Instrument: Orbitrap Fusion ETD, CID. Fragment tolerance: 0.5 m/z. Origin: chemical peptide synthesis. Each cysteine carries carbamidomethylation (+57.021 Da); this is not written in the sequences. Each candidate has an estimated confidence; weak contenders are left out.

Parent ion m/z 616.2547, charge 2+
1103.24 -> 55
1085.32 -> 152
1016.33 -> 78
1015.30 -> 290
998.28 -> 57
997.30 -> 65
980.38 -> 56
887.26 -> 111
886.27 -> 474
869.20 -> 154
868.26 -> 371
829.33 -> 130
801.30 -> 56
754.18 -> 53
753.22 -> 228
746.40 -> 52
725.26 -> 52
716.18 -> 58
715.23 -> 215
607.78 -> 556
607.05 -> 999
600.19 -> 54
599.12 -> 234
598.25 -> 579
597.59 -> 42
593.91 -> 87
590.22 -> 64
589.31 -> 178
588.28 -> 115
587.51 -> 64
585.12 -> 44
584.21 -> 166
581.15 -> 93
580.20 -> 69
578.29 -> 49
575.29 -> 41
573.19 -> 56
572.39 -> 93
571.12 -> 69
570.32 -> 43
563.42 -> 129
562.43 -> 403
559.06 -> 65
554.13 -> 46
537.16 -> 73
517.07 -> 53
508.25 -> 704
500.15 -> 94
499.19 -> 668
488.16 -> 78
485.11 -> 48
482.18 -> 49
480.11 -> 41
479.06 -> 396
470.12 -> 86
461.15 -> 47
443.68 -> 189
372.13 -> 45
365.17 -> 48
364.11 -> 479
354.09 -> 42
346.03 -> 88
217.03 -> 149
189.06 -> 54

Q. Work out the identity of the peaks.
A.
ion	m/z
y3 +GCK	364.11
y4 +D	479.06
y6 +VH	715.23
y7 +N	829.33
y8 +G	886.27
y8++	443.68
y9 +E	1015.30
y9++	508.25
b2 +SE	217.03
b3 +E	346.03
b5 +GN	517.07
b7 +VH	753.22
b8 +D	868.26
b10 +GC	1085.32
y4-H2O	461.15
y9-H2O	997.30
a2	189.06
a7	725.26
b5-H2O or y9-H2O++	499.19
precursor-H2O++	607.05
y3 13C	365.17
y4 13C	480.11
y6 13C	716.18
b7 13C	754.18
b8 13C	869.20
y8 13C	887.26
y9 13C	1016.33

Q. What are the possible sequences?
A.
- SEEGNVHDGCK (prob. 99%)

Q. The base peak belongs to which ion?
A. For m/z 607.05, the assignment is precursor-H2O++: the whole peptide after loss of water.

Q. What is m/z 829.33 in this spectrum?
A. Assignment for m/z 829.33: y7, i.e. the last 7 residues (NVHDGCK), charge 1+.

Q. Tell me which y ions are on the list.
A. y3, y4, y6, y7, y8 and y9.